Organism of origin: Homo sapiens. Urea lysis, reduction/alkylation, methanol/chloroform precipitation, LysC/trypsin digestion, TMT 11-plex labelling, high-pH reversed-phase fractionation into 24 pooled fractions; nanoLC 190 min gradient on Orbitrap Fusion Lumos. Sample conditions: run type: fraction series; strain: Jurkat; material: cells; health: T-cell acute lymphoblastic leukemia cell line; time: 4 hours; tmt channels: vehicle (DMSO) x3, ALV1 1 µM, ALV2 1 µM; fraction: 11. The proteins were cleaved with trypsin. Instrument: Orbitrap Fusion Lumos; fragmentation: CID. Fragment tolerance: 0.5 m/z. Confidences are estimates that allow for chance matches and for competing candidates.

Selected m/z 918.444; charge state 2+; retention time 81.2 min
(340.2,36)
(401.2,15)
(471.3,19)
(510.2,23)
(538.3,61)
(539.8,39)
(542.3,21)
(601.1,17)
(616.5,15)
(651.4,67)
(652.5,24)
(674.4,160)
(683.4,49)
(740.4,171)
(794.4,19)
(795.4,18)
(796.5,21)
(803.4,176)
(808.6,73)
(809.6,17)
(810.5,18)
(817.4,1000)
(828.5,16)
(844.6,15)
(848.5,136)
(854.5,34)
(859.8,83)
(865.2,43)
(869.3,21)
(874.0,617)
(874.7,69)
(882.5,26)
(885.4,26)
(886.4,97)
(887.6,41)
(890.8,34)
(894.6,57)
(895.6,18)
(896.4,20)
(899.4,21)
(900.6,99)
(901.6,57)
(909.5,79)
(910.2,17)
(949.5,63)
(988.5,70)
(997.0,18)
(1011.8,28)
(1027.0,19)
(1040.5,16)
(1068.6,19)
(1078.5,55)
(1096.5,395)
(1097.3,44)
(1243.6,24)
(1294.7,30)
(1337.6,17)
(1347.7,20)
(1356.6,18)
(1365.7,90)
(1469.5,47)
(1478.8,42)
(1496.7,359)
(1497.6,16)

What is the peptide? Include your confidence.
(tmt)-SQSSNDTFPTAMHIA
P(correct): 99%

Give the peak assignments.
  340.2 y3
  471.3 y4
  542.3 y5
  740.4 y7
  817.4 b13++
  848.5 b6
  874.0 b14++
  909.5 precursor-H2O++
  949.5 b7
  988.5 y9
  1078.5 b8-H2O
  1096.5 b8
  1097.3 b8 isotope
  1294.7 b10
  1347.7 b11-H2O
  1365.7 b11
  1478.8 b12-H2O
  1496.7 b12
  1497.6 b12 isotope

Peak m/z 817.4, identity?
Ion b13++ is the peak at m/z 817.4: the first 13 residues (SQSSNDTFPTAMH), charge 2+.